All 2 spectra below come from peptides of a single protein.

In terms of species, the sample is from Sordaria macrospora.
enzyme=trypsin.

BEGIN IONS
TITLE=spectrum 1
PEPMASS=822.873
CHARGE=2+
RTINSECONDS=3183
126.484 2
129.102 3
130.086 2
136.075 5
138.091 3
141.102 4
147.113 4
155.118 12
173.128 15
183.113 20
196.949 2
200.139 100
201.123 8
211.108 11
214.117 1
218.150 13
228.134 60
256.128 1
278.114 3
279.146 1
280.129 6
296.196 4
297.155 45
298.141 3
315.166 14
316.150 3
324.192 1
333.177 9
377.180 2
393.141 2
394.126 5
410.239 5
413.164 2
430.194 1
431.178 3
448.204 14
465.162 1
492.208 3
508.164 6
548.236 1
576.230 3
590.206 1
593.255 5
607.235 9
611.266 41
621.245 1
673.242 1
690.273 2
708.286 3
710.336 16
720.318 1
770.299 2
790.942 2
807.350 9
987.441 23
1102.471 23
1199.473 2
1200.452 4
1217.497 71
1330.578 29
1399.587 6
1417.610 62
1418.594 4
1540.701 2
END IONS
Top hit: NLSIDDYNVYDDAK
Estimated confidence: 99%
Ion assignments:
  147.113 y1
  218.150 y2
  333.177 y3
  448.204 y4
  611.266 y5
  710.336 y6
  987.441 y8
  1102.471 y9
  1217.497 y10
  1330.578 y11
  1417.610 y12
  228.134 b2
  315.166 b3
  129.102 y1-H2O
  130.086 y1-NH3
  201.123 y2-NH3
  316.150 y3-NH3
  430.194 y4-H2O
  431.178 y4-NH3
  593.255 y5-H2O
  807.350 y7-NH3
  1199.473 y10-H2O
  211.108 b2-NH3
  297.155 b3-H2O
  298.141 b3-NH3
  410.239 b4-H2O
  200.139 a2
  214.117 internal NV
  278.114 internal YN
  377.180 internal YNV
  393.141 internal DYN
  394.126 internal DDY
  465.162 internal YDDA
  492.208 internal DYNV
  508.164 internal DDYN
  136.075 imm. Y

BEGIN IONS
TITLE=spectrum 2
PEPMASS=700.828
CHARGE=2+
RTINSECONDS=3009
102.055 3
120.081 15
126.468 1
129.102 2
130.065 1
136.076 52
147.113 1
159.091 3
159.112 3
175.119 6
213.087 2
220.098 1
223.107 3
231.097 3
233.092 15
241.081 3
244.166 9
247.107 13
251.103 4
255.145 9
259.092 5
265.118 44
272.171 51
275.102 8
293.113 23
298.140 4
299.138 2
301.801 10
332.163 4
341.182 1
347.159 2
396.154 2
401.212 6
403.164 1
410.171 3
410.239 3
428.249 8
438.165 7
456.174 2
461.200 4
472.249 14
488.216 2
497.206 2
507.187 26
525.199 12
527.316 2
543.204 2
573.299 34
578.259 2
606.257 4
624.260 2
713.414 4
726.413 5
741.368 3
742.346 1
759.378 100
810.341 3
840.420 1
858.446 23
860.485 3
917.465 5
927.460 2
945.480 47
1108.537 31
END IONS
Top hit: EYYSVWTAEPR
Estimated confidence: 99%
Ion assignments:
  175.119 y1
  272.171 y2
  401.212 y3
  472.249 y4
  573.299 y5
  759.378 y6
  858.446 y7
  945.480 y8
  1108.537 y9
  293.113 b2
  456.174 b3
  543.204 b4
  255.145 y2-NH3
  741.368 y6-H2O
  742.346 y6-NH3
  927.460 y8-H2O
  275.102 b2-H2O
  438.165 b3-H2O
  525.199 b4-H2O
  624.260 b5-H2O
  810.341 b6-H2O
  102.055 a1
  265.118 a2
  223.107 internal YS-CO
  233.092 internal YS-H2O
  251.103 internal YS
  298.140 internal AEP
  488.216 internal WTAE
  136.076 imm. Y
  159.091 imm. W
Probable co-eluting peptide: EEFPDRM[Oxidation]M[Oxidation]ATFSVVPSPK (3+), giving y1 147.113, y2 244.166, b2 259.092, y4 428.249, y5 527.316, y7 713.414, y8 860.485

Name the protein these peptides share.
Trehalase (SMACR_04377, A0A8S8ZK28).

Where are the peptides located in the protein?
NLSIDDYNVYDDAK (15-28), EYYSVWTAEPR (377-387).

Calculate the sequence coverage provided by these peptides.
Of the 744 residues in the protein, the peptides cover 25, or 3%.